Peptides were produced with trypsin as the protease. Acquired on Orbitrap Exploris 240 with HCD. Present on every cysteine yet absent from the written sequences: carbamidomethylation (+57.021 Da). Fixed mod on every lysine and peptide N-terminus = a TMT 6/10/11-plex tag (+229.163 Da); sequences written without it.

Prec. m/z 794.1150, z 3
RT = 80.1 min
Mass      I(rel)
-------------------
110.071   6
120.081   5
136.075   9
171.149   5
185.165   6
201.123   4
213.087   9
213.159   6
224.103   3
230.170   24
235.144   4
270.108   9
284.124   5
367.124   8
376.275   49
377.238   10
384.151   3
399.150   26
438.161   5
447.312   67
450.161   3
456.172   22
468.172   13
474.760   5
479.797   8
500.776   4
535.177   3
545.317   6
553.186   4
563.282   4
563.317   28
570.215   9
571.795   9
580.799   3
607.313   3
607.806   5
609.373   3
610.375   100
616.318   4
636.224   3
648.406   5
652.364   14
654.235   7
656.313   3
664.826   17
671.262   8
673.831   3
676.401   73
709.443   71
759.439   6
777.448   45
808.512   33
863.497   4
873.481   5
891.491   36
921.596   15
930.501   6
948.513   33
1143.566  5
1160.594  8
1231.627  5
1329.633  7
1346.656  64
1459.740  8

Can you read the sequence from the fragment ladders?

The precursor has m/z 794.1150 and charge 3+, which gives a neutral mass of 2379.323 Da.

From a start of water plus a proton (19.018), the y ions read from the C-terminal end:
y1 376.275: +357.257 = K(+229.16)
y2 447.312: +71.037 = A
y3 610.375: +163.063 = Y
y4 709.443: +99.068 = V
y5 808.512: +99.069 = V
y6 921.596: +113.084 = L/I
Step from the final y ion to the whole peptide (MH+): 1458.73 = an unread stretch

b-ion series, N-terminus onward, starting at 1.007 (a proton):
b1 377.238: +376.231 = F with the terminal +229.16
b2 563.317: +186.079 = W
b3 676.401: +113.084 = L/I
b4 777.448: +101.047 = T
b5 891.491: +114.043 = N
b6 948.513: +57.022 = G
b8 1160.594: +212.081 = a gap (could be D + P, in either order)
b9 1231.627: +71.033 = A
b10 1346.656: +115.029 = D
b11 1459.740: +113.084 = L/I

Combined: FWLTNG(212.081 Da)ADLLVVYAK. These steps give only the mass of each gap. L stands for leucine or isoleucine, which have the same mass.

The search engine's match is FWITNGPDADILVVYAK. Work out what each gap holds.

The gap of 212.081 is PD, calculated 212.080.
Peptide mass: 2379.324 Da (calculated).

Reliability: firm, 99%
Marked peaks:
120.081 imm. F
136.075 imm. Y
185.165 int LV-28
213.087 int PD
213.159 int LV
230.170 cleaved tag
270.108 int GPD
284.124 int PDA
376.275 y1
377.238 b1
384.151 int NGPD
399.150 int PDAD
447.312 y2
563.317 b2
610.375 y3
648.406 a3
676.401 b3
709.443 y4
759.439 b4-18
777.448 b4
808.512 y5
863.497 a5
873.481 b5-18
891.491 b5
921.596 y6
930.501 b6-18
948.513 b6
1143.566 b8-17
1160.594 b8
1231.627 b9
1329.633 b10-17
1346.656 b10
1459.740 b11